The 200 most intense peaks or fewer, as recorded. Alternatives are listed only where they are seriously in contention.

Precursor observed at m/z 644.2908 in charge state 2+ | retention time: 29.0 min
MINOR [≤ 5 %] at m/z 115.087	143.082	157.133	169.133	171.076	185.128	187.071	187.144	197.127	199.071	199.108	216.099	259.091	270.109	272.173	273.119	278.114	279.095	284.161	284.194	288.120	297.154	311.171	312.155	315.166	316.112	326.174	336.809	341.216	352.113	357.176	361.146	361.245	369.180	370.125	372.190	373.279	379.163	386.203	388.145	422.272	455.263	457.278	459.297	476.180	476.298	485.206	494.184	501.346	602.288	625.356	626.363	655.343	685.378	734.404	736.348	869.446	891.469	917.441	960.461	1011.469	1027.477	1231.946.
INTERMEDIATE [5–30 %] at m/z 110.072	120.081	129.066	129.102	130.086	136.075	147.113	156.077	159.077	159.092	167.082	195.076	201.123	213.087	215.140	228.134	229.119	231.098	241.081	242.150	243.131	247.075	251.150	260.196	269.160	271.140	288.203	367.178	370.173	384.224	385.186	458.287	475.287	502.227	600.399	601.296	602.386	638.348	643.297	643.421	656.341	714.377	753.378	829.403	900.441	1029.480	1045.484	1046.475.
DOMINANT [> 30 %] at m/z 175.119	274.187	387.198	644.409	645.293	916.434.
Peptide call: EEEFDYNTIK
Estimated probability: 0.99
Modifications: none; Calculated monoisotopic mass: 1286.5667 Da; Error: +0.3 ppm; Bond coverage: 8 of 9; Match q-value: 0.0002; Order not shown by the fragments: none
Ions assigned:
120.081: imm(F)
129.102: y_1-H2O
130.086: y_1-NH3
136.075: imm(Y)
147.113: y_1
231.098: a_2
241.081: b_2-H2O
259.091: b_2
260.196: y_2
361.245: y_3
370.125: b_3-H2O
457.278: y_4-H2O
475.287: y_4
494.184: int(DYNT)
638.348: y_5
736.348: y_6-NH3
753.378: y_6
900.441: y_7
1011.469: y_8-H2O
1029.480: y_8
Likely co-fragmented peptide: GAIESDLVDPDR, charge 2, m/z 643.81; its peaks: b_2 129.066, y_1 175.119, b_3 242.150, y_3 387.198, y_4 502.227, y_5 601.296, y_6 714.377, y_7 829.403, y_8 916.434

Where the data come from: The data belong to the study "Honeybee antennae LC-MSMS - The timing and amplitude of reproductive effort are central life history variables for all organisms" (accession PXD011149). This one is from Apis mellifera. Enzyme used for proteolysis: trypsin. The measurements were made on Q Exactive.